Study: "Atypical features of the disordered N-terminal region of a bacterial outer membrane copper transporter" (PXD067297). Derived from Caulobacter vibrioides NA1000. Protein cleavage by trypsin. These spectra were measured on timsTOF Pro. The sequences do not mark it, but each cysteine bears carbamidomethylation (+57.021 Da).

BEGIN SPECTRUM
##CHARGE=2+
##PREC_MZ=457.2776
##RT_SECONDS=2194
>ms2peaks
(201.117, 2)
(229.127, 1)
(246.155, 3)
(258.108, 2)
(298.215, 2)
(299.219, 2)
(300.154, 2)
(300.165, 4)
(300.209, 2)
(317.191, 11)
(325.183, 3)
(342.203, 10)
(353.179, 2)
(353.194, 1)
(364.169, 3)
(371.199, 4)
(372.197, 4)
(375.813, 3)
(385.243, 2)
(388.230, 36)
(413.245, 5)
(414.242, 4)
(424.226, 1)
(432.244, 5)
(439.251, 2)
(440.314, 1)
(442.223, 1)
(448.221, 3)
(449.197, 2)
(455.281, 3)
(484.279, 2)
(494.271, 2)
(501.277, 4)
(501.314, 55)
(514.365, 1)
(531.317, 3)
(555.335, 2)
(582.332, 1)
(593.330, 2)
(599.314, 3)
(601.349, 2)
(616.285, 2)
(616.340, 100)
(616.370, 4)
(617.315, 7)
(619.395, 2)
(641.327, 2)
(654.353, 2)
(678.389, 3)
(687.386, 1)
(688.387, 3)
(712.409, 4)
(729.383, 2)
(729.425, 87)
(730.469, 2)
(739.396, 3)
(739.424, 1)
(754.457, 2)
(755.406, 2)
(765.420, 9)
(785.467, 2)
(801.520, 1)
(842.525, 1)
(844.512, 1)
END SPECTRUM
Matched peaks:
ion	m/z
y2-NH3	229.127
y2	246.155
b3	298.215
internal DLA	300.154
y3-NH3	300.165
y3	317.191
internal LLD	342.203
y4-NH3	371.199
a4	385.243
y4	388.230
b4	413.245
y5-NH3	484.279
y5	501.314
y6-NH3	599.314
y6	616.340
y7-NH3	712.409
y7	729.425
b8	739.424
y8	842.525
Peptide candidates:
* ALLDLAAAR, probability 99%
Modified residues: none
Precursor mass error: +1.5 ppm
Explained intensity: 75%
Cleavages seen: 8 of 8
Species: Caulobacter vibrioides
Neutral mass: 912.541 Da